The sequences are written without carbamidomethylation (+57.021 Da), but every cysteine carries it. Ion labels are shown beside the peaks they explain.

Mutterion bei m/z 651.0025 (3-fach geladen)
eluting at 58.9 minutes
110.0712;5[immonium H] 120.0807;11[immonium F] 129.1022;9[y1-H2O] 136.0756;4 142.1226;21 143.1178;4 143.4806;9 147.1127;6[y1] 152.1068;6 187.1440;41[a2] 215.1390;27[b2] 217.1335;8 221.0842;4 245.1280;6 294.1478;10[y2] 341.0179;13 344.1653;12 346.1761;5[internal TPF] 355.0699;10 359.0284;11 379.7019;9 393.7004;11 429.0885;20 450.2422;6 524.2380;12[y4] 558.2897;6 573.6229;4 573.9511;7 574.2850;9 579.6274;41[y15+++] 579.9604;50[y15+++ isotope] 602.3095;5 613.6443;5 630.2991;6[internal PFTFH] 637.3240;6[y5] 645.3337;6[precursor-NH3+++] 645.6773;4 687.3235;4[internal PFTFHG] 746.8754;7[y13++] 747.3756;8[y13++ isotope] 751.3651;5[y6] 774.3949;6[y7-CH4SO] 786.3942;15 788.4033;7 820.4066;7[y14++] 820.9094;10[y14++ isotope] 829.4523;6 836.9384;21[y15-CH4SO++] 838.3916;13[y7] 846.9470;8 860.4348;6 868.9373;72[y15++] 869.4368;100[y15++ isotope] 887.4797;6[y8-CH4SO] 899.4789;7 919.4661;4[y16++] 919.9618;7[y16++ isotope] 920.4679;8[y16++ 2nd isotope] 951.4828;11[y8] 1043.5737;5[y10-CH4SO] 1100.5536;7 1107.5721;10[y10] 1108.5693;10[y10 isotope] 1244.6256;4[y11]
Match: ITPFTFHGVISNITEM[+15.9949]K
Conf.: 0.99
Next best: n/a
Formula: C89H139N21O26S
Theoretical neutral mass: 1949.9921 Da
Mass error: -3.3 ppm
Share of listed intensity explained: 69%
Bond coverage: 13 of 16
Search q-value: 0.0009
Protein's organism: Caenorhabditis elegans
Precursor neutral mass: 1949.986 Da

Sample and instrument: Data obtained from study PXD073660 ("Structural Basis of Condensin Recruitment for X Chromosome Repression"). The analysed material came from Caenorhabditis elegans. Cleaved with trypsin. Acquired on Orbitrap Ascend.